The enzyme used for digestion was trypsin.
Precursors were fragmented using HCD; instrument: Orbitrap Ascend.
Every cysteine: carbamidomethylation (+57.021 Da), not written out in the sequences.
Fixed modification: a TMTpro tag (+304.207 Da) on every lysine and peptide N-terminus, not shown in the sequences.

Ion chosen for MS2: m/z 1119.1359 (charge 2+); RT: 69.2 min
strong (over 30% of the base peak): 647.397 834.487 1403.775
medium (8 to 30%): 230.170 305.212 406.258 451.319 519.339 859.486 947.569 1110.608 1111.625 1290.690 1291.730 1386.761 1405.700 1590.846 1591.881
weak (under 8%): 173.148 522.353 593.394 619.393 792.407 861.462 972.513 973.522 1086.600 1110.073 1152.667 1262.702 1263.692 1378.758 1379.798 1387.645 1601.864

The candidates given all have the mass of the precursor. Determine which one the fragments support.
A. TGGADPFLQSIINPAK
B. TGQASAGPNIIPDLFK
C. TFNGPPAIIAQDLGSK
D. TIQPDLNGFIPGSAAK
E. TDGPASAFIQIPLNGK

The answer is TIQPDLNGFIPGSAAK, option D. Count the b and y ions that match: 4 for A, 2 for B, 2 for C, 12 for D and 2 for E.

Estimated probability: 99%
Fragment assignments: tag ion 305.212; b1 406.258; y1 451.319; b2 519.339; y2 522.353; y3 593.394; a3 619.393; b3 647.397; y6 834.487; b5 859.486; y7 947.569; b7 1086.600; prec-NH3++ 1110.608; a9 1262.702; b9 1290.690; b10-NH3 1386.761; b10 1403.775; y13 1590.846